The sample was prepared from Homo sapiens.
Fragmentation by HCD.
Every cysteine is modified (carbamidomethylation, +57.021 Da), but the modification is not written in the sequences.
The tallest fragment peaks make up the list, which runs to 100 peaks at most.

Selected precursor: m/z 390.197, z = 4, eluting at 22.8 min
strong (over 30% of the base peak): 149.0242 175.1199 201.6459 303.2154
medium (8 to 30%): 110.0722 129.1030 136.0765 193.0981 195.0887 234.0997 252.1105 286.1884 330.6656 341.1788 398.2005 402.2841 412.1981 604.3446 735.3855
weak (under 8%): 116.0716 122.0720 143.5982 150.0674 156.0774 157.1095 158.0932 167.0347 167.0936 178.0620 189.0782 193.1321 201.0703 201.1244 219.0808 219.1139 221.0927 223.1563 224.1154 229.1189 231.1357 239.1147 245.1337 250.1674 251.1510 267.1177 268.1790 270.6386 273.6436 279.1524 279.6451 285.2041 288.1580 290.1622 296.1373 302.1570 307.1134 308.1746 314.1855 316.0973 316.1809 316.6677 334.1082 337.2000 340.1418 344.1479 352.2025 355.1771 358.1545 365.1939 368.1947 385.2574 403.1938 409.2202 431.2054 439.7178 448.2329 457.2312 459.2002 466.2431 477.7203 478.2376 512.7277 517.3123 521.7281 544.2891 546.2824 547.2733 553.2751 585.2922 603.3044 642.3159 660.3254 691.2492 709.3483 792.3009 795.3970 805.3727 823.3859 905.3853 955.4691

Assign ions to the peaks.
175.1199 y1, 303.2154 y2, 402.2841 y3, 201.6459 y3^2, 517.3123 y4, 604.3446 y5, 735.3855 y6, 368.1947 y6^2, 955.4691 y8, 478.2376 y8^2, 252.1105 b3, 365.1939 b4, 466.2431 b5, 603.3044 b6, 302.1570 b6^2, 660.3254 b7, 330.6656 b7^2, 823.3859 b8, 412.1981 b8^2, 477.7203 b9^2, 157.1095 y1-18, 158.0932 y1-17, 285.2041 y2-18, 286.1884 y2-17, 143.5982 y2-17^2, 385.2574 y3-17, 193.1321 y3-17^2, 234.0997 b3-18, 448.2329 b5-18, 585.2922 b6-18, 642.3159 b7-18, 805.3727 b8-18, 403.1938 b8-18^2, 224.1154 a3, 337.2000 a4, 795.3970 a8, 167.0936 int GH-28, 193.0981 int GY-28, 195.0887 int GH, 201.0703 int MS-18, 219.0808 int MS, 221.0927 int GY, 223.1563 int HL-28, 239.1147 int TH, 251.1510 int HL, 296.1373 int THG, 308.1746 int GHL, 316.0973 int MSD-18, 334.1082 int MSD, 352.2025 int HLT, 358.1545 int HGY, 409.2202 int GHLT, 459.2002 int THGY, 110.0722 Imm-H, 136.0765 Imm-Y

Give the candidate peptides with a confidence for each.
- GGHLTHGYMSDVKR - 0.99